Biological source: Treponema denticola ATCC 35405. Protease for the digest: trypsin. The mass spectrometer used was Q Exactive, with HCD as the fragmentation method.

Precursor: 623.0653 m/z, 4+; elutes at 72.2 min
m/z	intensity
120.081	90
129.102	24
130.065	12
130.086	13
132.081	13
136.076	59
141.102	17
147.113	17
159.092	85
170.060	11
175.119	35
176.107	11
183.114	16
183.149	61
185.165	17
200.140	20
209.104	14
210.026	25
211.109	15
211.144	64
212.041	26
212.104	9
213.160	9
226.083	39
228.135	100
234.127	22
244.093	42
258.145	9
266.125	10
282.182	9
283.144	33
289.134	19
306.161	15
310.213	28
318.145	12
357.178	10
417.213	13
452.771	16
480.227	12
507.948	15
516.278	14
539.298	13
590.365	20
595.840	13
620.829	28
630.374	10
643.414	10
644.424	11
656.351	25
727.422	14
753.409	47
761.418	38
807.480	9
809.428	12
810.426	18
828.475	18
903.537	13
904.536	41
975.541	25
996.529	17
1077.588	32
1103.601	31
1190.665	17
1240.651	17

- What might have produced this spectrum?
  ENLWFYDPIAHQFTHSSLKR
Probability correct: 99%

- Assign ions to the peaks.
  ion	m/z
y1 +R	175.119
y5	590.365
y6 +H	727.422
y7 +T	828.475
y8 +F	975.541
y9 +Q	1103.601
y10 +H	1240.651
y10^2	620.829
y11^2 +A	656.351
y13^2 +PI	761.418
y13^3	507.948
b2 +EN	244.093
b3 +L	357.178
y3-NH3^2	200.140
y14-NH3^2	810.426
b2-H2O	226.083
PI-CO internal	183.149
AH internal	209.104
PI internal	211.144
NL internal	228.135
HQ internal	266.125
PIA internal	282.182
imm. F	120.081
imm. Y	136.076
imm. W	159.092